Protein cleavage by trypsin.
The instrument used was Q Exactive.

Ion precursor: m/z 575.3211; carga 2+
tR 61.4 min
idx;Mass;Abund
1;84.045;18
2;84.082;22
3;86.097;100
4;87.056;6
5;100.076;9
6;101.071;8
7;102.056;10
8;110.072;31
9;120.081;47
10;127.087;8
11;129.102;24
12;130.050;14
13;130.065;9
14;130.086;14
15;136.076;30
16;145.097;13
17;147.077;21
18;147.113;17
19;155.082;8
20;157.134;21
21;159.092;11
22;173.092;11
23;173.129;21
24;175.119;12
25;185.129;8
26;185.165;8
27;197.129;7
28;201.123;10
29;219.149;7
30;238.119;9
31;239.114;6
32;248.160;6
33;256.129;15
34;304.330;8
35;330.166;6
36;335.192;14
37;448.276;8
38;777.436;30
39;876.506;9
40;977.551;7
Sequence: ATTVSEILSTK
Probability: 0.99
Alternatives: none
Chemical formula: C49H88N12O19
Calculated mass: 1148.6289 Da
Error: -1.1 ppm
Explained intensity: 52%
Bonds covered: 7 of 10
Order taken from the database: A1-T2, S5-I7
Ion assignments:
ion	m/z
immonium E-H2O	84.045
immonium K-NH3	84.082
immonium L/I	86.097
immonium E	102.056
y1-H2O	129.102
y1-NH3	130.086
a2	145.097
y1	147.113
b2-H2O	155.082
b2	173.092
y2	248.160
b3-H2O	256.129
internal SEI	330.166
y3	335.192
y4	448.276
y7	777.436
y8	876.506
y9	977.551